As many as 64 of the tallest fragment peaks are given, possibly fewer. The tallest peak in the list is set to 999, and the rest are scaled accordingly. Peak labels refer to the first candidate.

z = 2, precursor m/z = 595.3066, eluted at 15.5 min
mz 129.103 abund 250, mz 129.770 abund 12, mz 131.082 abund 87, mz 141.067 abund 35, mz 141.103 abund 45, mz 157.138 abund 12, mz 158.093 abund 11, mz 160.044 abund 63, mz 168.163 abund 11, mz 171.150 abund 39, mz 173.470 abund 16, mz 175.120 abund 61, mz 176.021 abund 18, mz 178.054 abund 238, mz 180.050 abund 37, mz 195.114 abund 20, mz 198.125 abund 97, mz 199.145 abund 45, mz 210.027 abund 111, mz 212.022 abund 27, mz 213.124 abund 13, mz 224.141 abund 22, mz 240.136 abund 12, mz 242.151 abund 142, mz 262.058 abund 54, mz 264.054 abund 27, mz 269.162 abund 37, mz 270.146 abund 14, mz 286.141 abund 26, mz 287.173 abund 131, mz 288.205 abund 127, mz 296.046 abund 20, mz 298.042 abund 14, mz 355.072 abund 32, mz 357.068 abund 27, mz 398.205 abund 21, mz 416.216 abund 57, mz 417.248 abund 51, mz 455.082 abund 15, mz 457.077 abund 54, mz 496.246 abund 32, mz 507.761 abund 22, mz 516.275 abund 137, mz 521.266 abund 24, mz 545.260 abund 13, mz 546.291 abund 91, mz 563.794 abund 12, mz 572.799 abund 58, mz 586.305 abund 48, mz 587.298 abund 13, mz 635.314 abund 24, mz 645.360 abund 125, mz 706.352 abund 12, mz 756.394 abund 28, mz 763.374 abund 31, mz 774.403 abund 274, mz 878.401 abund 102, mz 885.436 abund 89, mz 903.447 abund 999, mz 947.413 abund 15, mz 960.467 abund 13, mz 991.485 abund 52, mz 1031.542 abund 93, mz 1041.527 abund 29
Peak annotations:
131.082 a1
158.093 y1-NH3
175.120 y1
269.162 b2-H2O
270.146 b2-NH3
287.173 b2
288.205 y2
398.205 b3-H2O
416.216 b3
417.248 y3
507.761 y8-NH3 2+
516.275 y8 2+
545.260 b4
546.291 y4
586.305 precursor-H2O 2+
645.360 y5
756.394 y6-H2O
774.403 y6
885.436 y7-H2O
903.447 y7
1031.542 y8
Sequences that fit:
1) [+57.0215]-TKEEVEELR (85%)
2) other (15%)
Modifications: carbamidomethylation on the N-terminus
Chemical formula: C49H84N14O20
Bond coverage: 8 of 8
From protein: Small ribosomal subunit protein uS5 (rpsE, Q1Q159)
Residues: 148-156
Species: Kuenenia stuttgartiensis
Observed mass: 1188.599 Da
Stretches of unproven order: none

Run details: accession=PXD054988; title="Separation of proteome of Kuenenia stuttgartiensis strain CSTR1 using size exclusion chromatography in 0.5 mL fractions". Taxonomy: Candidatus Kuenenia stuttgartensis. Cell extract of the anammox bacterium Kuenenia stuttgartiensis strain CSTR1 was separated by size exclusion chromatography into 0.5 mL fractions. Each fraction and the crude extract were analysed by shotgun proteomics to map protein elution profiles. Experimental condition: run type: fraction series; strain: CSTR1; material: cell extract; extract: size exclusion fraction F4 (0.5 mL); fraction: F4. The proteins had been digested by trypsin. Run on Orbitrap Fusion, fragmented with HCD.